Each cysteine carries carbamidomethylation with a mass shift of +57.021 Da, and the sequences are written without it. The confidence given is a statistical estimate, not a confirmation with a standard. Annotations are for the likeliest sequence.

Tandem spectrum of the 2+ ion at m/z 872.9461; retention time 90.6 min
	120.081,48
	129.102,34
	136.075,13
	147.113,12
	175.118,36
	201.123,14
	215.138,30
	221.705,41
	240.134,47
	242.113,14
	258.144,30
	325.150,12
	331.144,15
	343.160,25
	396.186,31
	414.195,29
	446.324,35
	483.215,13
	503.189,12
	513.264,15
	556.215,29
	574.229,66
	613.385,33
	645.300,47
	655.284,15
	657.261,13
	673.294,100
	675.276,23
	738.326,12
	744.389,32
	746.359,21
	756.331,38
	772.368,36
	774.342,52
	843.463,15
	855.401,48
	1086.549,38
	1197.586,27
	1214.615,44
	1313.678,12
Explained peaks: y1 at 175.118, b2-H2O at 240.134, b2 at 258.144, internal NEV-H2O at 325.150, internal NEV at 343.160, b4-H2O at 414.195, b5-H2O at 513.264, y7 at 843.463, y9 at 1086.549, y10-NH3 at 1197.586, y10 at 1214.615, y11 at 1313.678
Rank 1: (carb)-TLSSVQNEVQEALQR
Match confidence: 0.99
Elemental formula: C71H121N23O28
Precursor error: +1.4 ppm
Intensity explained: 27%
Source protein: Nucleoprotein TPR (TPR, P12270)
Residues: 1039-1053
Organism: Homo sapiens
Order not fixed by the main ion series: T1-L2, N7-E8, V9-Q14

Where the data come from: The sample comes from Homo sapiens. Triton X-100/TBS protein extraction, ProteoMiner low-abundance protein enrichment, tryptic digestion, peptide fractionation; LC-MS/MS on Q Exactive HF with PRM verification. Conditions of this sample: material: liver tissue; method: LC-MS/MS, Q Exactive HF. The enzyme used for digestion was trypsin. Spectra were acquired by HCD fragmentation.